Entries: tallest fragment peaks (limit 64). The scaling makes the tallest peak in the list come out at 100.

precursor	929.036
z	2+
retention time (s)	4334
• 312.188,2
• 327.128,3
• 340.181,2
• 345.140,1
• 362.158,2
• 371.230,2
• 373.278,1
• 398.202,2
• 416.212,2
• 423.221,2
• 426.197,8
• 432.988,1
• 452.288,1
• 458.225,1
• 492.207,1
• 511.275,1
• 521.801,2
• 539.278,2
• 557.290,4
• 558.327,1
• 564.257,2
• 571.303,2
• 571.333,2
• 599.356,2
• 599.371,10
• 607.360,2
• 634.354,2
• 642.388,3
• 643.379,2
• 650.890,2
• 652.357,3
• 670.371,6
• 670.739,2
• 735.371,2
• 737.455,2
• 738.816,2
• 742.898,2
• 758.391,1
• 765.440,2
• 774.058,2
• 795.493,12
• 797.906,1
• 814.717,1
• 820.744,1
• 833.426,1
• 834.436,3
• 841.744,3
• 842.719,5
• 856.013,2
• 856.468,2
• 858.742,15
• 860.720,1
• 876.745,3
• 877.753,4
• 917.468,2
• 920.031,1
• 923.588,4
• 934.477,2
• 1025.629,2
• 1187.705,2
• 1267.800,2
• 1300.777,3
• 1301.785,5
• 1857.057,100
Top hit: AGESVLLYTKPVPELLK
Certainty: 99%
Calculated monoisotopic mass: 1856.0659 Da
Matched intensity: 66%
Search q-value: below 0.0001
Observed mass: 1856.057 Da
Annotated peaks: 1857.057 p, 795.493 y7, 599.371 y5, 426.197 b5-H2O, 670.371 b7, 1301.785 y11 13C, 923.588 y8, 557.290 b6, 642.388 y11-NH3++, 652.357 b7-H2O, 1300.777 y11, 327.128 b4-H2O, 650.890 y11++, 742.898 b14++, 856.013 y15-H2O++, 539.278 b6-H2O, 934.477 b9, 1187.705 y10, 423.221 internal PVPE, 571.303 b11-H2O++, 345.140 b4, 920.031 p-H2O++, 373.278 y3, 833.426 b8

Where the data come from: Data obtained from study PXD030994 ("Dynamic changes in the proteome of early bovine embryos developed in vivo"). Taxon: Bos taurus. Sample conditions: strain: Holstein (donor dams); material: pooled embryos; setting: developed in vivo; time: blastocyst. Cleavage enzyme: trypsin. Spectrometer: timsTOF Pro.